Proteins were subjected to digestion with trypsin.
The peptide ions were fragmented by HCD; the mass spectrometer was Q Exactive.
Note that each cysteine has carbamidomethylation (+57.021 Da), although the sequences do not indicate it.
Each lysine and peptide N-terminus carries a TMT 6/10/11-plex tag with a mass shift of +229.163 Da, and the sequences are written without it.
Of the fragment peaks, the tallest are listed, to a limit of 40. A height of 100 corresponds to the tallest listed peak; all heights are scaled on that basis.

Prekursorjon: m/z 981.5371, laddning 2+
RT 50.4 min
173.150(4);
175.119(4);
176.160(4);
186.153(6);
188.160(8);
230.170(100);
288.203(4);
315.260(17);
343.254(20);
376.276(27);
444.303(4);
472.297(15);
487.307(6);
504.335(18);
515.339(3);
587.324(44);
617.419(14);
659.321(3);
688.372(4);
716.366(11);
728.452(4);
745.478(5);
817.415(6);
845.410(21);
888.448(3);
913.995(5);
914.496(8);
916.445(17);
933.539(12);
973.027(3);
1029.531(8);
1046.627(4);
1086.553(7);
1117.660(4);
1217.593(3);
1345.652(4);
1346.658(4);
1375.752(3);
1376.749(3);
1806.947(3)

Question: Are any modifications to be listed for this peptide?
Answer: Yes. To be listed: deamidation on Q5.

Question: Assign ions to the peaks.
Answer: y(1) 376.276; y(2) 504.335; y(3) 617.419; y(4) 745.478; y(6) 933.539; y(7) 1046.627; y(8) 1117.660; y(10) 1375.752; y(10)++ 688.372; b(1) 343.254; b(2) 472.297; b(3) 587.324; b(4) 716.366; b(5) 845.410; b(6) 916.445; b(7) 1029.531; b(8) 1086.553; b(9) 1217.593; b(10) 1345.652; y(2)-NH3 487.307; y(4)-NH3 728.452; a(1) 315.260; a(2) 444.303; a(5) 817.415; a(6) 888.448; parent-NH3++ 973.027; whole tag 230.170; b(10) isotope 1346.658; y(10) isotope 1376.749

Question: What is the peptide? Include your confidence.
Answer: IEDEQ[Deamidated]ALGMQLQK
Confidence in the match: 0.99

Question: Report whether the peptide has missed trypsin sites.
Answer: Count: 0.

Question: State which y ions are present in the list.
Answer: y1, y2, y3, y4, y6, y7, y8 and y10.

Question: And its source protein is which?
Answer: Myosin-4 (Myh4, Q5SX39), residues 1098 to 1110 (shared; other genes: 1).

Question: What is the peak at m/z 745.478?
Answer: Peak at m/z 745.478, assigned y(4): the last 4 residues (QLQK), charge 1+.